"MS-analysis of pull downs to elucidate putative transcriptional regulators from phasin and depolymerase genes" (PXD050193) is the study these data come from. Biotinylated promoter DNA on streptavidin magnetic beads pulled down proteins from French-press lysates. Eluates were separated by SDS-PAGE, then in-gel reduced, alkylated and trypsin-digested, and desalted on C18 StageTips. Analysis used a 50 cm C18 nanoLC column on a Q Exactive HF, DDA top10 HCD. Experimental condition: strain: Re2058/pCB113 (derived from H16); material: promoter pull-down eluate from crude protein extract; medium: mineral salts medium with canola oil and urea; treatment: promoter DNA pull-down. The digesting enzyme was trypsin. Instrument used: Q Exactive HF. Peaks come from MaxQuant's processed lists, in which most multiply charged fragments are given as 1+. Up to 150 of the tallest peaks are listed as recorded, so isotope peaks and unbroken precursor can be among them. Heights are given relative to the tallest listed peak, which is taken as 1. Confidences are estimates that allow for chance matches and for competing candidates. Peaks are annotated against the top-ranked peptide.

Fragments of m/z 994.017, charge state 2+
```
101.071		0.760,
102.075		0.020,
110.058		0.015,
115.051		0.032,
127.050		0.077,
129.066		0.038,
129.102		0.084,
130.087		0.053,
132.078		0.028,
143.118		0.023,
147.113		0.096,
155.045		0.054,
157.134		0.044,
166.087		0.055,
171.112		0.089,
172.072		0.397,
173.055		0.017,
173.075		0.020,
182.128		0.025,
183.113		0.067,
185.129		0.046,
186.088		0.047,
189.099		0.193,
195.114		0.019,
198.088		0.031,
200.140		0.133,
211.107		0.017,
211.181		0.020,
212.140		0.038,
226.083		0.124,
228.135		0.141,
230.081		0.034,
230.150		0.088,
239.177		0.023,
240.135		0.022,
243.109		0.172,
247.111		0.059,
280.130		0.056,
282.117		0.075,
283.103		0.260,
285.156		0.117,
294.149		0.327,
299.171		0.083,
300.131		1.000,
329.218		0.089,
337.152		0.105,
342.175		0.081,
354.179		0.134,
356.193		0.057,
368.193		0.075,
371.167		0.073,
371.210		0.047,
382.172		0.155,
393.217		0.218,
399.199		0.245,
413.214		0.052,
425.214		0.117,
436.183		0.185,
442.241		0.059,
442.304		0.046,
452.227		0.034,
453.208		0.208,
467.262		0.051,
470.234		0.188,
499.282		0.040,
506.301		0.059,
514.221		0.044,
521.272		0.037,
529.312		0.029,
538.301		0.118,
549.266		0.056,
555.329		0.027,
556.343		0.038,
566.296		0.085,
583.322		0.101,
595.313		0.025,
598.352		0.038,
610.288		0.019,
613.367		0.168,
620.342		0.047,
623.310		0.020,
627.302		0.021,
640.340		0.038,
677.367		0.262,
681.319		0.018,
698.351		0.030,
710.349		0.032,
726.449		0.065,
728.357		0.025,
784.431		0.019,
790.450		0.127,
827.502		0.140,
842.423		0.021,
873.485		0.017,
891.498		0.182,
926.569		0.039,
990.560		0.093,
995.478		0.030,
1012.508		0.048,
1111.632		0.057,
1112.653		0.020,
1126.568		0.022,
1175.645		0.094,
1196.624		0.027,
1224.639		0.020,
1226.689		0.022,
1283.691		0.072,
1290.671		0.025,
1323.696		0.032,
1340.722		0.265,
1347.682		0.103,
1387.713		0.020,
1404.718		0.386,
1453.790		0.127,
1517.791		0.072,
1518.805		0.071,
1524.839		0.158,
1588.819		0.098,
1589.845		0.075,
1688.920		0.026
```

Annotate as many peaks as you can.
y1 = 147.113 | y2 = 294.149 | y3 = 393.217 | y4 = 506.301 | y5 = 620.342 | y6 = 677.367 | y7 = 790.450 | y8 = 891.498 | y9 = 990.560 | y11 = 1175.645 | y12 = 1290.671 | y14 = 1404.718 | y15 = 1517.791 | b2 = 172.072 | b3 = 300.131 | b4 = 399.199 | b5 = 470.234 | b6 = 583.322 | b7 = 640.340 | y1-H2O = 129.102 | y1-NH3 = 130.087 | y2-CH4SO = 230.150 | y3-CH4SO = 329.218 | y4-CH4SO = 442.304 | y5-CH4SO = 556.343 | y6-CH4SO = 613.367 | y7-CH4SO = 726.449 | y8-CH4SO = 827.502 | y8-H2O = 873.485 | y9-CH4SO = 926.569 | y13-CH4SO = 1283.691 | y14-CH4SO = 1340.722 | y16-CH4SO = 1524.839 | b2-NH3 = 155.045 | b3-H2O = 282.117 | b3-NH3 = 283.103 | b4-NH3 = 382.172 | b5-H2O = 452.227 | b5-NH3 = 453.208 | b6-NH3 = 566.296 | b7-NH3 = 623.310 | a5 = 442.241 | a6 = 555.329 | int GG = 115.051 | int VA-CO = 143.118 | int AL-CO = 157.134 | int VA = 171.112 | int GD = 173.055 | int AL = 185.129 | int GQ = 186.088 | int QV-CO = 200.140 | int QV = 228.135 | int NQ = 243.109 | int VM(+15.99) = 247.111 | int GQV = 285.156 | int QVA = 299.171 | int NQV = 342.175 | int NQVA = 413.214 | immonium Q = 101.071 | immonium Q 13C = 102.075 | b2 13C = 173.075 | y15 13C = 1518.805

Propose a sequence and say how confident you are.
GNQVALGGDGQVTLGNIVM(+15.99)K (99%)

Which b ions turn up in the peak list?
b2, b3, b4, b5, b6 and b7.

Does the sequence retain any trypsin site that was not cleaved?
No missed cleavages.